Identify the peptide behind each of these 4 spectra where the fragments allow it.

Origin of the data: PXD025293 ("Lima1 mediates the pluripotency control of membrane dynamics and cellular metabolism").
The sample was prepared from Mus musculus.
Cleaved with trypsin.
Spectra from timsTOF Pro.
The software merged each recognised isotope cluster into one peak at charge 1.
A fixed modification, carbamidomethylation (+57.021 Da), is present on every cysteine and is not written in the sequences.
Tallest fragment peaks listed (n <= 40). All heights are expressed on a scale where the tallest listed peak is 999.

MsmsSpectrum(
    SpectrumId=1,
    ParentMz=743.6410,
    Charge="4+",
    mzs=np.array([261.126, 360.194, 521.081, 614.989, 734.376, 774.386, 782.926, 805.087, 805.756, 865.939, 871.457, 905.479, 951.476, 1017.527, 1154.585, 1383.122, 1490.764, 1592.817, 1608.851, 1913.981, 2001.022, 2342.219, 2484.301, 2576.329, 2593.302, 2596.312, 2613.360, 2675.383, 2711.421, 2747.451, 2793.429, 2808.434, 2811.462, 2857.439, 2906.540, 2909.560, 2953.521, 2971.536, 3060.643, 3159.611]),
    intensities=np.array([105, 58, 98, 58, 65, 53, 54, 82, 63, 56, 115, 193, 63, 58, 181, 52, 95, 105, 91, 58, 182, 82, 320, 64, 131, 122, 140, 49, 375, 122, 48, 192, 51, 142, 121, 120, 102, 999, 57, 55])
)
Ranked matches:
- LM[+15.9949]VQAADLLSAIHTSLHHGIQAQNGTTK: fairly high, 90%
Ions assigned:
261.126	b2
360.194	b3
614.989	y17^3
805.087	y23^3
871.457	y25^3
1017.527	y10
1154.585	y11
1592.817	y15
1913.981	y18
2001.022	y19
2342.219	y22
2484.301	y24
2711.421	y26
2808.434	b27-NH3
2971.536	precursor

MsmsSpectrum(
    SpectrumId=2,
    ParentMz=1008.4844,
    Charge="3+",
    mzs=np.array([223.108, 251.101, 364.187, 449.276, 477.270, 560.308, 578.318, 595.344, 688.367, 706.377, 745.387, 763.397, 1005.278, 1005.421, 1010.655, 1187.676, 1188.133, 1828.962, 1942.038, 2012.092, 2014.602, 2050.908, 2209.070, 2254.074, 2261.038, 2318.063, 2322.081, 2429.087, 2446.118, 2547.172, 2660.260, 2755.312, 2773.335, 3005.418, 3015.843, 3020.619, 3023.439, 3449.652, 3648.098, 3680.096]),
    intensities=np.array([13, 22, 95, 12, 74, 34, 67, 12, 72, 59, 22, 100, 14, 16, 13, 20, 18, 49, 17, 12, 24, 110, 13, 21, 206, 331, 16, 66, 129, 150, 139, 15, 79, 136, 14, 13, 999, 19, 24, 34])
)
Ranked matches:
- SYILTQGPLPNTCCHFWLM[+15.9949]VWQQK: fairly high, 90%
Ions assigned:
223.108	a2
251.101	b2
364.187	b3
449.276	a4
477.270	b4
560.308	b5-H2O
578.318	b5
706.377	b6
745.387	b7-H2O
763.397	b7
2050.908	y15
2254.074	y18-CH4SO
2261.038	y17
2318.063	y18
2429.087	y19-NH3
2446.118	y19
2547.172	y20
2660.260	y21
2755.312	y22-H2O
2773.335	y22
3023.439	precursor

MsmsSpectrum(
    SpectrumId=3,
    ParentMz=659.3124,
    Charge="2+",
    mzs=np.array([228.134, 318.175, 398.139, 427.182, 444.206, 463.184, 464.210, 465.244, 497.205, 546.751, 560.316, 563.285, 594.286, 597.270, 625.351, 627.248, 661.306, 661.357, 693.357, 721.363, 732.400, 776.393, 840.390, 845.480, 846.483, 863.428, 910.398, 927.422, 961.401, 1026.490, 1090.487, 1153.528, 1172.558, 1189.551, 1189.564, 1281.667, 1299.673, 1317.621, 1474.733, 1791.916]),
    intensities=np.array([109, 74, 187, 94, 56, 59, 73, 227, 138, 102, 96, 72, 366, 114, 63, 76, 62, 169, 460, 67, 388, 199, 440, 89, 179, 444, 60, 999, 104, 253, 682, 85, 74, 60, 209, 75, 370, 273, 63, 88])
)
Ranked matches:
- GAVYSM[+15.9949]VEFNGK: high, 99%
Ions assigned:
228.134	b3
318.175	y3
398.139	internal-YSM[+15.9949]
463.184	internal-SM[+15.9949]VE
464.210	y8^2
465.244	y4
497.205	internal-VYSM[+15.9949]
594.286	y5
693.357	y6
776.393	y7-CH4SO
840.390	y7
863.428	y8-CH4SO
910.398	y8-NH3
927.422	y8
1026.490	y9-CH4SO
1090.487	y9
1189.551	y10

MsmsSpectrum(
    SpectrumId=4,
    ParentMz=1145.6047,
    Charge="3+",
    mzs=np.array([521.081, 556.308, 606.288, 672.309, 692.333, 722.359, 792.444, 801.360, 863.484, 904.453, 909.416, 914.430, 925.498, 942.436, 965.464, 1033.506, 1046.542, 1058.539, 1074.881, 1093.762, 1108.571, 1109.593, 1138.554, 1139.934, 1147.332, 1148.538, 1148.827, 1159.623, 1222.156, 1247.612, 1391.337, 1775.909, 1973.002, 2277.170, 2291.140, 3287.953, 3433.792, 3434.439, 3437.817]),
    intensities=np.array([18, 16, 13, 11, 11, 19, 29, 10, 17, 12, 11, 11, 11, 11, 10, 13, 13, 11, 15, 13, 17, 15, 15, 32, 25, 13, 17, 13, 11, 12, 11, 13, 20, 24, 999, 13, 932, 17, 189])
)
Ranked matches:
- AHSSPASLQLGAVSPGTLTASGVVSGPAAAPAAQHLR: low, 60%
- anything else: low, 40%
Ions assigned:
722.359	b16-NH3^2
792.444	y7
863.484	y8
1108.571	y24^2
1139.934	precursor-NH3^3
1159.623	y12
1222.156	y27^2
1775.909	b19
1973.002	b22-H2O